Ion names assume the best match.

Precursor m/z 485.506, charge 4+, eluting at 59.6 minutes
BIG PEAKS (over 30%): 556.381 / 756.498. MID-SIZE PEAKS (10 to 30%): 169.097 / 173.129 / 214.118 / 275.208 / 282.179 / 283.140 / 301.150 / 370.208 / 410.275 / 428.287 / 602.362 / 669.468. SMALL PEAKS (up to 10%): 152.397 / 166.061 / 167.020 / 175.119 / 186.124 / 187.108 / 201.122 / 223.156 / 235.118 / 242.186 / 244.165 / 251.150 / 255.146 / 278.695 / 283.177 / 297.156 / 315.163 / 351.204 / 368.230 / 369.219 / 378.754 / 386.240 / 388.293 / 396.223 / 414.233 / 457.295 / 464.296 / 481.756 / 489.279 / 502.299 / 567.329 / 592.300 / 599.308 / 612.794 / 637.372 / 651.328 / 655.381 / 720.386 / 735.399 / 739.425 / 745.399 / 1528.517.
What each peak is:
| m/z | ion |
|---|---|
| 175.119 | y1 |
| 489.279 | y4 |
| 602.362 | y5 |
| 739.425 | y6 |
| 370.208 | y6++ |
| 651.328 | y11++ |
| 251.150 | b2 |
| 223.156 | a2 |
Call: IHHLHNSDFVHLSNLR
Confidence in the match: fairly high, 90%
Bonds covered: 6 of 15; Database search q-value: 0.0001; Source protein: Toll-like receptor 9 (Tlr9, Q9EQU3); Species: Mus musculus; Residues whose order the peaks leave open: I1-H2, H3-H5, N6-V10, S13-L15

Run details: The sample was obtained from Mus musculus. Digestion: trypsin. Run on Orbitrap Exploris 480, fragmented with HCD.